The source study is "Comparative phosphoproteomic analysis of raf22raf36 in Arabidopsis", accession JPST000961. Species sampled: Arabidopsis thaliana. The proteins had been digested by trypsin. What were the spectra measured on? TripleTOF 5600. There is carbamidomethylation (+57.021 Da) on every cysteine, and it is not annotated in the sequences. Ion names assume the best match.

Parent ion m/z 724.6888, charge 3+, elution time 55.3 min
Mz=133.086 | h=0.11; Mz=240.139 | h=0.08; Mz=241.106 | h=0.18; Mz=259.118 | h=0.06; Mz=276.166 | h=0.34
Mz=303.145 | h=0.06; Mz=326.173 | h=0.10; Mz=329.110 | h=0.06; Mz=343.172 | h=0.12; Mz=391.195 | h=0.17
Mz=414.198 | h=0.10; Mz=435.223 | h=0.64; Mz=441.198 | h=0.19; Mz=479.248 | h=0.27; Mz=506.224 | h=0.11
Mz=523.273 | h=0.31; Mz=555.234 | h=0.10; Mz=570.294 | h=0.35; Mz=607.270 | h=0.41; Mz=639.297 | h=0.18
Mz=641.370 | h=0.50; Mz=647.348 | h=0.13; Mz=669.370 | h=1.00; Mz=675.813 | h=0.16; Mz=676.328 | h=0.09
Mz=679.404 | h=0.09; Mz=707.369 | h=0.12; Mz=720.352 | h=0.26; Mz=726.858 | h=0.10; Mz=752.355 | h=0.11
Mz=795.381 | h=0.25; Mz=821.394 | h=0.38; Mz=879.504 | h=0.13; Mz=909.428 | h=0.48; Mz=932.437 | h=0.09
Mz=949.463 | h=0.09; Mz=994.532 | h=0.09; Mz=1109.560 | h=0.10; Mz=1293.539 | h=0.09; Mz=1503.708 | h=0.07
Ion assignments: 276.166 (y2); 326.173 (int(PLD)); 343.172 (b3); 391.195 (y3); 414.198 (int(ADLN)); 441.198 (int(PLDD)); 506.224 (y4); 570.294 (b5); 607.270 (y5); 641.370 (a6); 669.370 (b6); 676.328 (b12^2+); 720.352 (y6); 726.858 (b13^2+); 752.355 (y13^2+); 821.394 (y7); 879.504 (b8); 932.437 (y8-NH3); 949.463 (y8); 994.532 (b9); 1109.560 (b10); 1293.539 (y11); 1503.708 (y13)
ID: RADLNVPLDDNQTITDDTR 0.99
Elemental formula: C88H146N28O36
Precursor error: -0.4 ppm
Intensity explained: 60%
From protein: Phosphoglycerate kinase 1, chloroplastic (PGK1, Q9LD57)
Location: 98-116
Taxon: Arabidopsis thaliana
Measured neutral mass: 2171.045 Da
Specificity: one end was not made by the enzyme
Residues whose order the peaks leave open: R1-D3, L4-N5, P7-L8, T18-R19